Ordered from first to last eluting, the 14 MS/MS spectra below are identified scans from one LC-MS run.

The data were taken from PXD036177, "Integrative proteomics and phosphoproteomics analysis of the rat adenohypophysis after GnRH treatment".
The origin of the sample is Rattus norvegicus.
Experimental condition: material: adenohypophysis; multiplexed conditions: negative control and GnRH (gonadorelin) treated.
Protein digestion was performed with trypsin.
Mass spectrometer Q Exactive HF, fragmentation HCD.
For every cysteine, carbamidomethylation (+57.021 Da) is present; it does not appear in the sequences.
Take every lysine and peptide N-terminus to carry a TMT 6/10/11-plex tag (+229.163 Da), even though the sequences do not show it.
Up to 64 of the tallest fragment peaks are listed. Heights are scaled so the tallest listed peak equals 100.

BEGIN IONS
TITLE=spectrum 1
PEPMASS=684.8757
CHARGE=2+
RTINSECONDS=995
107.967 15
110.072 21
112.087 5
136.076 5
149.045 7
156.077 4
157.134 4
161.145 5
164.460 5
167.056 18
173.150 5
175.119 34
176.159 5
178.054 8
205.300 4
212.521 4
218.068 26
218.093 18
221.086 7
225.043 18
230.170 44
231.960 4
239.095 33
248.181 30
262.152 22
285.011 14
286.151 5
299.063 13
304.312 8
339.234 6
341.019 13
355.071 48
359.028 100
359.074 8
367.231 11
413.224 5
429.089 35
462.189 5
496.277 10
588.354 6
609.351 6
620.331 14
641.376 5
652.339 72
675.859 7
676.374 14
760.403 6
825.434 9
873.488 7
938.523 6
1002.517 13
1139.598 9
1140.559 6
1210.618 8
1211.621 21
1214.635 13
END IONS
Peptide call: HEISELQQR (confident, 99%)
PTMs: only the fixed ones
Precursor mass error: +0.6 ppm
Stretches of unproven order: S4-E5
Ion assignments: 110.072 (imm H); 112.087 (imm R-NH3); 175.119 (y1); 230.170 (cleaved tag); 286.151 (y2-NH3); 339.234 (a1); 367.231 (b1); 413.224 (b5++); 496.277 (b2); 609.351 (b3); 675.859 (p-H2O++); 676.374 (p-NH3++); 760.403 (y6); 825.434 (b5); 873.488 (y7); 938.523 (b6); 1002.517 (y8)

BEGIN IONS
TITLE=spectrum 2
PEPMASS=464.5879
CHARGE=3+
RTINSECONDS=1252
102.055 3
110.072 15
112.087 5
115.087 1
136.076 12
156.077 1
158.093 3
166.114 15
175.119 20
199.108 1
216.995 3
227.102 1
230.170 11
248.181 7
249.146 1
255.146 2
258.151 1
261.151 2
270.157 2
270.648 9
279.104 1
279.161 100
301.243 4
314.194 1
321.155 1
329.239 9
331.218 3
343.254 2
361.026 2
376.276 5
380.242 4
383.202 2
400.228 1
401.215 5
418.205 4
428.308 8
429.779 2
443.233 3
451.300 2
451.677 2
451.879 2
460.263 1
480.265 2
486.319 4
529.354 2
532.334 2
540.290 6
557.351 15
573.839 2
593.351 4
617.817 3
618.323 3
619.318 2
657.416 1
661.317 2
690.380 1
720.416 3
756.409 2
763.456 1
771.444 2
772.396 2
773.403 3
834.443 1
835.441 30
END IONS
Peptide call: VVEYDPERR (confident, 99%)
PTMs: only the fixed ones
Precursor mass error: +0.8 ppm
Stretches of unproven order: none
Ion assignments: 102.055 (imm E); 112.087 (imm R-NH3); 136.076 (imm Y); 158.093 (y1-NH3); 166.114 (y2++); 175.119 (y1); 199.108 (internal PE-CO); 227.102 (internal PE); 230.170 (cleaved tag); 270.157 (y4-H2O++); 270.648 (y4-NH3++); 279.161 (y4++); 301.243 (a1); 314.194 (y2-NH3); 329.239 (b1); 331.218 (y2); 383.202 (internal PER); 418.205 (y6++); 428.308 (b2); 443.233 (y3-NH3); 460.263 (y3); 529.354 (a3); 540.290 (y4-NH3); 557.351 (b3); 720.416 (b4); 835.441 (b5)

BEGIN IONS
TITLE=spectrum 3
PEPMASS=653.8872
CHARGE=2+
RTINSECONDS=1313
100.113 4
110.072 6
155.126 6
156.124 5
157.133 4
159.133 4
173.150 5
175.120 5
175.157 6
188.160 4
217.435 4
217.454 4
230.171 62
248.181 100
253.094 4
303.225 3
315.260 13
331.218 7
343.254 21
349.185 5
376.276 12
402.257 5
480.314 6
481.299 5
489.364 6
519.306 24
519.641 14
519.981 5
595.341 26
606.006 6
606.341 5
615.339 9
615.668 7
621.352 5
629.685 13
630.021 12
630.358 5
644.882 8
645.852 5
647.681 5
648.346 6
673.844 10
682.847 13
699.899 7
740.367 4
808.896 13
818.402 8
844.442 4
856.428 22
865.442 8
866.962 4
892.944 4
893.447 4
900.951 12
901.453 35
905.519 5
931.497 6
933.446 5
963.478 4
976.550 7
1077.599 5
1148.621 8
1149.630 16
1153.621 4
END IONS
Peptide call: TASAEEIK (fairly confident, 90%)
PTMs: only the fixed ones
Precursor mass error: +4.0 ppm
Stretches of unproven order: S3-E6
Ion assignments: 230.171 (cleaved tag); 303.225 (a1); 331.218 (b1); 376.276 (y1); 402.257 (b2); 489.364 (y2); 644.882 (p-H2O++); 818.402 (b6); 905.519 (y6); 931.497 (b7); 976.550 (y7)

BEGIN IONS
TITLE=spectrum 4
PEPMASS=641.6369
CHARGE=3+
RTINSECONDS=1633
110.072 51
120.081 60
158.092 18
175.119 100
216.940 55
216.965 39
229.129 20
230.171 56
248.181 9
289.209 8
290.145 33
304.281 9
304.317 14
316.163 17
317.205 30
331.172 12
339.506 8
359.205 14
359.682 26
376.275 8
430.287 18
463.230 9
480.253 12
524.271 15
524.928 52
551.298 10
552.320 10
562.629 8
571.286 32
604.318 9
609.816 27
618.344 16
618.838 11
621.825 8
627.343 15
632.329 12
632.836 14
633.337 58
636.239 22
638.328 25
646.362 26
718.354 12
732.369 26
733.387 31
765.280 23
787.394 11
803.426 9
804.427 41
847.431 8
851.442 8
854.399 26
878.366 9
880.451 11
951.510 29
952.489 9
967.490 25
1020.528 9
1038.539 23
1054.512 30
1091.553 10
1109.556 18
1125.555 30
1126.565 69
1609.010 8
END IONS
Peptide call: MYHGIQDYDPDSPR (confident, 99%)
PTMs: only the fixed ones
Precursor mass error: +3.0 ppm
Stretches of unproven order: M1-Y2, I5-Q6, D7-D9, P10-D11, S12-P13
Ion assignments: 110.072 (imm H); 158.092 (y1-NH3); 175.119 (y1); 230.171 (cleaved tag); 331.172 (b3++); 359.205 (y3); 359.682 (b4++); 480.253 (b6++); 524.271 (b2); 571.286 (y5); 633.337 (a3); 718.354 (b4)
Probable co-eluting peptide: SISESAFSAR (2+, m/z 642.34): 430.287 (b2); 551.298 (y5); 638.328 (y6); 646.362 (b4); 804.427 (b6); 854.399 (y8); 967.490 (y9); 1038.539 (b8)

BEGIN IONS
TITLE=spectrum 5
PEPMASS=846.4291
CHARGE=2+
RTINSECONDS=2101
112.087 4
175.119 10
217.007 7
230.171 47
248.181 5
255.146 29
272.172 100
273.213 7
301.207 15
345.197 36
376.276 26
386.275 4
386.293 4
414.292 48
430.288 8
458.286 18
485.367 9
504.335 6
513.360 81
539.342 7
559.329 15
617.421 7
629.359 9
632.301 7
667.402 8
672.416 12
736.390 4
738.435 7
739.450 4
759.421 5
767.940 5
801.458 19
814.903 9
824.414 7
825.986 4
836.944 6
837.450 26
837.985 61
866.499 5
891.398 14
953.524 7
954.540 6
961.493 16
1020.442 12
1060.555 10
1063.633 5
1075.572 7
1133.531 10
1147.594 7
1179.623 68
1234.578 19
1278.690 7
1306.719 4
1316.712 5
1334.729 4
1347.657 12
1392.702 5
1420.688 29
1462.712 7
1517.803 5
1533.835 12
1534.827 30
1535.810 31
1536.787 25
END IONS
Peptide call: DITLECVSSGEPR (confident, 99%)
PTMs: only the fixed ones
Precursor mass error: +2.2 ppm
Stretches of unproven order: S9-E11
Ion assignments: 112.087 (imm R-NH3); 175.119 (y1); 230.171 (cleaved tag); 255.146 (y2-NH3); 272.172 (y2); 345.197 (b1); 430.288 (a2); 458.286 (b2); 559.329 (b3); 632.301 (y6); 672.416 (b4); 801.458 (b5); 891.398 (y8); 961.493 (b6); 1020.442 (y9); 1060.555 (b7); 1133.531 (y10); 1147.594 (b8); 1234.578 (y11); 1347.657 (y12); 1420.688 (b11)
Probable co-eluting peptide: ALVPESGAAGAYK (2+, m/z 846.49): 376.276 (y1); 414.292 (b2); 513.360 (b3); 539.342 (y2); 667.402 (y4); 738.435 (y5); 866.499 (y7); 953.524 (y8); 1179.623 (y10); 1278.690 (y11); 1316.712 (b12)

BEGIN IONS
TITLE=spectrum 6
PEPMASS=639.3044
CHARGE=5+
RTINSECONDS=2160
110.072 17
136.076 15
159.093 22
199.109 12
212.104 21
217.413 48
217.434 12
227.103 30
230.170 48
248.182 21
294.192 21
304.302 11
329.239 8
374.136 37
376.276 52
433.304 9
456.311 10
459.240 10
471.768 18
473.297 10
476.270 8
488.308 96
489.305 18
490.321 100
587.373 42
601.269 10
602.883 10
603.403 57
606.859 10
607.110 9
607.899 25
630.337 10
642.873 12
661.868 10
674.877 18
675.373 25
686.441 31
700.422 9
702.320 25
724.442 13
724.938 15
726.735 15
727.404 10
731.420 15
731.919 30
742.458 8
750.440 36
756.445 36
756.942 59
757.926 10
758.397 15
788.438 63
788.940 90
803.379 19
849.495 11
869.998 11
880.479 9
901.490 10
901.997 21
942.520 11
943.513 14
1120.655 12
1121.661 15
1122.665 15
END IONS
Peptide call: NDQDTWDYTNPNLSGQGDPGSNPNK (fairly confident, 90%)
PTMs: only the fixed ones
Precursor mass error: +1.8 ppm
Stretches of unproven order: N1-D2, Q3-D4, W6-D18, P19-G20, S21-N22
Ion assignments: 136.076 (imm Y); 159.093 (imm W); 230.170 (cleaved tag); 294.192 (y3++); 376.276 (y1); 459.240 (b2); 471.768 (y7++); 473.297 (y2-NH3); 490.321 (y2); 587.373 (y3); 702.320 (b4); 788.438 (y5); 803.379 (b5); 942.520 (y7)

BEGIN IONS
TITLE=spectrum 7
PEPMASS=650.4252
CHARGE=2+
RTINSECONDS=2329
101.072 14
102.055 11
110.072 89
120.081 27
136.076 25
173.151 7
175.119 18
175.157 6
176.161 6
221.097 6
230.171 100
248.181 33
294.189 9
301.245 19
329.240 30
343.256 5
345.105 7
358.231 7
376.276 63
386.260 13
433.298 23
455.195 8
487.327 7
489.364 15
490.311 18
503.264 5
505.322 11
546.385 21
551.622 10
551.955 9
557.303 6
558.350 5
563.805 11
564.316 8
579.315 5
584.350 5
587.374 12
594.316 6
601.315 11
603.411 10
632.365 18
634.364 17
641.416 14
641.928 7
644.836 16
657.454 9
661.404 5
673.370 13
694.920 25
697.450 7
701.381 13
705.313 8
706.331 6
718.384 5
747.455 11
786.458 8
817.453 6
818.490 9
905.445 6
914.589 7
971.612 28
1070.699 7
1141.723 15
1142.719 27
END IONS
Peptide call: VGPTILNK (confident, 99%)
PTMs: only the fixed ones
Precursor mass error: +2.4 ppm
Stretches of unproven order: P3-I5, L6-N7
Ion assignments: 230.171 (cleaved tag); 301.245 (a1); 329.240 (b1); 376.276 (y1); 386.260 (b2); 603.411 (y3); 641.416 (p-H2O++); 697.450 (b5); 914.589 (y6); 971.612 (y7)

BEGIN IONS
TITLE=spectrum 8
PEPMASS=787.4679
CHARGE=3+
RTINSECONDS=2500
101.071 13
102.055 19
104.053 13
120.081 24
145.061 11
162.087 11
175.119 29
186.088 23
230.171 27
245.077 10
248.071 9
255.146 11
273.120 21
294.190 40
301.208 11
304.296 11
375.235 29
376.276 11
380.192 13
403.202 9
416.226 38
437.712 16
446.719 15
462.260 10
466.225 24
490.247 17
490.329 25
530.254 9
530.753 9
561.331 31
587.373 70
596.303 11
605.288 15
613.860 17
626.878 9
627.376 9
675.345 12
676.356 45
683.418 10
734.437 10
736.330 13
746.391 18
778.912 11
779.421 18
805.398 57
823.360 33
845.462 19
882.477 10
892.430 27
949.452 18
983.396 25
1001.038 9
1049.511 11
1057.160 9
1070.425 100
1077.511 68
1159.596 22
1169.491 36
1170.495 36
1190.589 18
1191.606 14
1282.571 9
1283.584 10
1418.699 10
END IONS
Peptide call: KAGHEALSIIVDEYK (fairly confident, 90%)
PTMs: only the fixed ones
Precursor mass error: +4.2 ppm
Stretches of unproven order: K1-S8, V11-Y14
Ion assignments: 102.055 (imm E); 230.171 (cleaved tag); 376.276 (y1); 626.878 (b8++); 627.376 (b8++ isotope); 683.418 (b9++); 882.477 (y5)
Probable co-eluting peptide: MTVDESGQLVSCSMDDTVR (3+, m/z 787.03): 175.119 (y1); 375.235 (y3); 462.260 (b2); 561.331 (b3); 605.288 (y5); 676.356 (b4); 736.330 (y6); 805.398 (b5); 823.360 (y7); 892.430 (b6); 949.452 (b7); 983.396 (y8); 1070.425 (y9); 1077.511 (b8); 1169.491 (y10); 1190.589 (b9); 1282.571 (y11)

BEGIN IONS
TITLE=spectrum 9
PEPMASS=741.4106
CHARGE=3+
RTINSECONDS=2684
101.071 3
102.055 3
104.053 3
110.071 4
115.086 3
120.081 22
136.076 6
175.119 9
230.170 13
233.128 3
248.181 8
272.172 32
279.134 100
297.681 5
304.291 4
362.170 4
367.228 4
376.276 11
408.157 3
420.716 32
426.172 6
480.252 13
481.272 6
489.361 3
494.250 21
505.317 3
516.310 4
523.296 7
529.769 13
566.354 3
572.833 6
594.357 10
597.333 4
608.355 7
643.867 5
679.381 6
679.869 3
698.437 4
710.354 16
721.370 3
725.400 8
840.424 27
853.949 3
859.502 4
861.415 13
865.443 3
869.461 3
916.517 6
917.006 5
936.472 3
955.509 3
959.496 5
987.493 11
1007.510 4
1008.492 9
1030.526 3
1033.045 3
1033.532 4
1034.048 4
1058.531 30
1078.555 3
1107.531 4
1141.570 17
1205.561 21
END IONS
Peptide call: KAEEEVAAAYADELVR (fairly confident, 90%)
PTMs: only the fixed ones
Precursor mass error: +4.7 ppm
Stretches of unproven order: K1-E5, Y10-D12, E13-V15
Ion assignments: 102.055 (imm E); 136.076 (imm Y); 175.119 (y1); 230.170 (cleaved tag); 516.310 (y4); 523.296 (b5++); 572.833 (b6++); 608.355 (b7++); 643.867 (b8++); 679.381 (b9++); 853.949 (b12++); 865.443 (y7); 936.472 (y8); 1007.510 (y9); 1078.555 (y10)

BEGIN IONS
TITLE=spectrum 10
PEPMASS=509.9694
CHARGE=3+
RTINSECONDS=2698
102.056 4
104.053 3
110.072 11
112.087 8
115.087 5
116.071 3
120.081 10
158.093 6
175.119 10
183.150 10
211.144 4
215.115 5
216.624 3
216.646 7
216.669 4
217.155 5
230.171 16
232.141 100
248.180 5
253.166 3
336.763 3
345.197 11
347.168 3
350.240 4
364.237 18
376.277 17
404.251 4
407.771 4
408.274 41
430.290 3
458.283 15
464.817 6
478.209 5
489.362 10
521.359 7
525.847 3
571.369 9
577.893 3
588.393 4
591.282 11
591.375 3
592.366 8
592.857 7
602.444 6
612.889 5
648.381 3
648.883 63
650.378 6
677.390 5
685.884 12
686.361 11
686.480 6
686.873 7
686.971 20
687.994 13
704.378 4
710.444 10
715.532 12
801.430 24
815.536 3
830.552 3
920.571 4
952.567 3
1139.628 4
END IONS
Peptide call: DILRPILMDGR (confident, 99%)
PTMs: only the fixed ones
Precursor mass error: +3.8 ppm
Stretches of unproven order: none
Ion assignments: 104.053 (imm M); 112.087 (imm R-NH3); 158.093 (y1-NH3); 175.119 (y1); 183.150 (internal PI-CO); 211.144 (internal PI); 215.115 (y2-NH3); 230.171 (cleaved tag); 232.141 (y2); 345.197 (b1); 347.168 (y3); 364.237 (b4++); 404.251 (b5-NH3++); 430.290 (a2); 458.283 (b2); 478.209 (y4); 525.847 (b7++); 571.369 (b3); 648.883 (b9++); 677.390 (b10++); 686.361 (y6-H2O); 704.378 (y6); 710.444 (b4-NH3); 801.430 (y7); 920.571 (b6-NH3)
Probable co-eluting peptide: KIDILLK (3+, m/z 510.69): 376.277 (y1); 489.362 (y2); 602.444 (y3); 715.532 (y4); 815.536 (b3); 830.552 (y5)

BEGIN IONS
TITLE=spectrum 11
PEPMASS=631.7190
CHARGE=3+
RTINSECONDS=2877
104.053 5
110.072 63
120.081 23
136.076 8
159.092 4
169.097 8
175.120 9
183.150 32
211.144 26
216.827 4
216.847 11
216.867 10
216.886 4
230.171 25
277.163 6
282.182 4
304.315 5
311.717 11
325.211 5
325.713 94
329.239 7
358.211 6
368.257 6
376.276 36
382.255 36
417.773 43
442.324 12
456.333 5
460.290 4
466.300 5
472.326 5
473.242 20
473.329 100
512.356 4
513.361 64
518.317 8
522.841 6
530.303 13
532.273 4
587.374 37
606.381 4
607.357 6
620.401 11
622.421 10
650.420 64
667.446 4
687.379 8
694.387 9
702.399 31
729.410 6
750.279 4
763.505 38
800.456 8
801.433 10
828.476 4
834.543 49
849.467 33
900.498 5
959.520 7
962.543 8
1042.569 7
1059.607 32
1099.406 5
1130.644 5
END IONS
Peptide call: VLAHLAPLFDNPK (confident, 99%)
PTMs: only the fixed ones
Precursor mass error: +3.3 ppm
Stretches of unproven order: none
Ion assignments: 110.072 (imm H); 120.081 (imm F); 169.097 (internal AP); 183.150 (internal PL-CO); 211.144 (internal PL); 230.171 (cleaved tag); 282.182 (internal LAP); 325.713 (b4++); 329.239 (b1); 358.211 (internal PLF); 376.276 (y1); 382.255 (b5++); 417.773 (b6++); 442.324 (b2); 466.300 (b7++); 473.242 (internal PLFD); 473.329 (y2); 513.361 (b3); 522.841 (b8++); 530.303 (y7++); 587.374 (y3); 622.421 (a4); 650.420 (b4); 702.399 (y4); 763.505 (b5); 834.543 (b6); 849.467 (y5); 962.543 (y6); 1042.569 (y7-NH3); 1059.607 (y7); 1130.644 (y8)

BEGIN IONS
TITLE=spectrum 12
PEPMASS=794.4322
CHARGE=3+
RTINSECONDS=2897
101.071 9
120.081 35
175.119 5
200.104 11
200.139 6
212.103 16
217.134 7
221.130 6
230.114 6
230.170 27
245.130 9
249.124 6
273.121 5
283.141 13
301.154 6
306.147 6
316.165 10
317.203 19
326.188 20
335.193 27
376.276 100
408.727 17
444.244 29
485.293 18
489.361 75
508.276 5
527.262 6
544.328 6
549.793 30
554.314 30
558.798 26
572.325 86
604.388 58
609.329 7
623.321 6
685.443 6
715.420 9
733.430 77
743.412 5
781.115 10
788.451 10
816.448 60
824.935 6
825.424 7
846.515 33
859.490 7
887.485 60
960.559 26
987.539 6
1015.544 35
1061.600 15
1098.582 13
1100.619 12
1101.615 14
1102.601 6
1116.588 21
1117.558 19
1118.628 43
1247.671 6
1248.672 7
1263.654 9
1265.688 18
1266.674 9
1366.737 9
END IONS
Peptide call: SPASPFAQTFGTNLEDIK (confident, 99%)
PTMs: only the fixed ones
Precursor mass error: +2.8 ppm
Stretches of unproven order: P2-A3, P5-F6
Ion assignments: 101.071 (imm Q); 120.081 (imm F); 200.104 (internal AQ); 212.103 (internal QT-H2O); 217.134 (internal PF-CO); 221.130 (internal TF-CO); 230.114 (internal QT); 230.170 (cleaved tag); 245.130 (internal PF); 249.124 (internal TF); 273.121 (internal GTN); 283.141 (internal AQT-H2O); 301.154 (internal AQT); 306.147 (internal TFG); 316.165 (internal PFA); 317.203 (b1); 376.276 (y1); 485.293 (b3); 489.361 (y2); 544.328 (a4); 554.314 (b4-H2O); 572.325 (b4); 604.388 (y3); 715.420 (y4-H2O); 733.430 (y4); 788.451 (a6); 816.448 (b6); 846.515 (y5); 859.490 (a7); 887.485 (b7); 960.559 (y6); 1015.544 (b8); 1061.600 (y7); 1098.582 (b9-H2O); 1100.619 (y8-H2O); 1101.615 (y8-H2O isotope); 1116.588 (b9); 1118.628 (y8); 1248.672 (y9-NH3); 1263.654 (b10); 1265.688 (y9); 1366.737 (y10)

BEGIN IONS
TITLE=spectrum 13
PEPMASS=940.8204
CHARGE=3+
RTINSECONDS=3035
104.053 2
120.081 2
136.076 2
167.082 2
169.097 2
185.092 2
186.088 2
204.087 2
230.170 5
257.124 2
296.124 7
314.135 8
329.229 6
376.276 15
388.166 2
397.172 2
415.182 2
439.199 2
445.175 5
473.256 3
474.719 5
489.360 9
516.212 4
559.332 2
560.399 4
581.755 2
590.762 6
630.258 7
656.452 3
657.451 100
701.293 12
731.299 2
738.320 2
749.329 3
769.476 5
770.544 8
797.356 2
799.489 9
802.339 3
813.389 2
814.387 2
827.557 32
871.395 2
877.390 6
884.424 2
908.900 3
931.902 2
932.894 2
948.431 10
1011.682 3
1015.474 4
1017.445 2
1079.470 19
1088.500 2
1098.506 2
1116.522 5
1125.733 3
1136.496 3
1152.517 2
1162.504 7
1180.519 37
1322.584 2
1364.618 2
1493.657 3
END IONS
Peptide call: QDM(+15.99)EQAMTPSEMANALGLPALK (confident, 99%)
PTMs: oxidation on M3
Precursor mass error: +4.3 ppm
Stretches of unproven order: Q1-D2, M3-E4, P9-S10, M12-A13, A15-L16
Ion assignments: 104.053 (imm M); 167.082 (internal PS-H2O); 169.097 (internal PA); 185.092 (internal PS); 186.088 (internal AN); 230.170 (cleaved tag); 257.124 (internal ANA); 296.124 (internal PSE-H2O); 314.135 (internal PSE); 329.229 (y4++); 376.276 (y1); 388.166 (internal MANA); 415.182 (internal TPSE); 445.175 (internal PSEM); 473.256 (b2); 489.360 (y2); 516.212 (internal PSEMA); 560.399 (y3); 630.258 (internal PSEMAN); 657.451 (y4); 749.329 (b4); 770.544 (y5); 827.557 (y6); 877.390 (b5); 948.431 (b6); 1011.682 (y8); 1015.474 (b7-CH4SO); 1079.470 (b7); 1116.522 (b8-CH4SO); 1125.733 (y9); 1152.517 (a8); 1162.504 (b8-H2O); 1180.519 (b8); 1364.618 (b10); 1493.657 (b11)

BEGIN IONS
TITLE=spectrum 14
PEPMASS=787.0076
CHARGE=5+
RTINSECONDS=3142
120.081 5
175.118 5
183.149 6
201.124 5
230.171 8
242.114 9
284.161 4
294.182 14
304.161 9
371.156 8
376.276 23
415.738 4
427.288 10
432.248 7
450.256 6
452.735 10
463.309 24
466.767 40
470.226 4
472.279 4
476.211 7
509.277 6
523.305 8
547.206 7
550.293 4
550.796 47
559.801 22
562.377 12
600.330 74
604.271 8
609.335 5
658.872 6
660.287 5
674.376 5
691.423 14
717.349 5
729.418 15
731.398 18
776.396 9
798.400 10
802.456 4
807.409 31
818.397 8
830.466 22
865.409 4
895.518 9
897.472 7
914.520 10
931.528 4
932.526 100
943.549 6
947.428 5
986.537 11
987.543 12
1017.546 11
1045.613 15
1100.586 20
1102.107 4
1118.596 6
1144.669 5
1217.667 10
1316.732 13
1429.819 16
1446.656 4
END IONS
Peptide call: CVLEVISDSLSKPSPMPVSPECLETLQGDER (fairly confident, 90%)
PTMs: only the fixed ones
Precursor mass error: +4.7 ppm
Stretches of unproven order: C1-E4, S7-K12, P13-S14, P15-M16, P17-S19, P20-E24, G28-D29
Ion assignments: 175.118 (y1); 230.171 (cleaved tag); 304.161 (y2); 476.211 (y4); 604.271 (y5); 717.349 (y6); 731.398 (b4); 818.397 (y7); 830.466 (b5); 865.409 (y15++); 895.518 (b12++); 943.549 (b6); 987.543 (b14++); 1446.656 (y12)